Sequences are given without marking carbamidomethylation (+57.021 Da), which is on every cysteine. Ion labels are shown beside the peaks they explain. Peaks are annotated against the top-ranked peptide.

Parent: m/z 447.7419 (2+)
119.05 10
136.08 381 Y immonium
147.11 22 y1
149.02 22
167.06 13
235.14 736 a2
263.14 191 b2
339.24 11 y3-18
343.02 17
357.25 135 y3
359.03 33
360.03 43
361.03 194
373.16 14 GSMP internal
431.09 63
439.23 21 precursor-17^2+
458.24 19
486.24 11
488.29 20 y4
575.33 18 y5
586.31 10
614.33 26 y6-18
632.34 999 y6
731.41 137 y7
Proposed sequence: YVGSMPLK
P(correct): 99%
Calculated monoisotopic mass: 893.4681 Da
Cleavages seen: 6 of 7
Protein match: Exosome complex component CSL4 (EXOSC1, Q9Y3B2)
Precursor neutral mass: 893.469 Da
Residues whose order the peaks leave open: P6-L7

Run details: Sample species: Homo sapiens. The experiment used HCD for fragmentation.